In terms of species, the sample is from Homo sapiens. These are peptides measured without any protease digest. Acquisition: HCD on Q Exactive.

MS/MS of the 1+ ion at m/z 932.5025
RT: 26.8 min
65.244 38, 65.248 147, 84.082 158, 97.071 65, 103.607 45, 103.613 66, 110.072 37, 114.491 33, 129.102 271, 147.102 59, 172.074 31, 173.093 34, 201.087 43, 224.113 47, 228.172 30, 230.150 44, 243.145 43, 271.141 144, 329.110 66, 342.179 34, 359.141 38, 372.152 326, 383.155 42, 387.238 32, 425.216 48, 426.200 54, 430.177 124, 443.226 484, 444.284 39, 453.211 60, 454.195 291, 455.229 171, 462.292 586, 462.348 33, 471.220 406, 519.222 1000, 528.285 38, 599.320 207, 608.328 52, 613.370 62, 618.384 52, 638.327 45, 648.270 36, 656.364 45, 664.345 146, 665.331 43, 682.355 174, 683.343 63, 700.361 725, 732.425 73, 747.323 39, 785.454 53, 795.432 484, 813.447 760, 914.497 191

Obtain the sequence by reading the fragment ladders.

Since the precursor at m/z 932.5025 has charge 1+, its neutral mass is 931.495 Da.

The y ladder begins at 19.018 (water plus a proton) and is read from the C-terminus:
y(n) 462.292: +443.274 = an unresolved gap
y(n) 618.384: +156.092 = possibly R, or G + V (order not shown)
y(n) 732.425: +114.041 = N
Subtract the last y ion from the whole peptide (MH+): 200.08 = possibly A + E, or C + P (order not shown)

The b series goes from the N-terminus, and its starting value is a proton (1.007):
b2 201.087: +200.080 = possibly A + E, or C + P (order not shown)
b4 372.152: +171.065 = possibly G + N (order not shown)
b5 471.220: +99.068 = V
b6 599.320: +128.100 = K
b7 700.361: +101.041 = T
b8 813.447: +113.086 = L/I
What remains between the final b ion and the whole peptide (MH+, less water)? 101.04 = T

b 372.152 plus y 618.384 differs from the neutral mass plus two protons by 57.03 = G

These singly charged ions give only part of the sequence: [gap 200.080]NGVKTLT. L stands for leucine or isoleucine, which have the same mass.

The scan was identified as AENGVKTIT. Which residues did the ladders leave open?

200.080: AE, 200.080 by calculation
Calculated mass 931.497 Da; observed 931.495 Da.

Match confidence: 99%
Interpreted peaks:
  84.082 immonium K-NH3
  172.074 int(NG)
  173.093 a2
  201.087 b2
  228.172 int(VK)
  230.150 int(KT)
  271.141 int(NGV)
  372.152 b4
  443.226 a5
  444.284 y4-H2O
  453.211 b5-H2O
  454.195 b5-NH3
  462.292 y4
  471.220 b5
  599.320 b6
  618.384 y6
  682.355 b7-H2O
  700.361 b7
  732.425 y7
  785.454 a8
  795.432 b8-H2O
  813.447 b8
  914.497 prec-H2O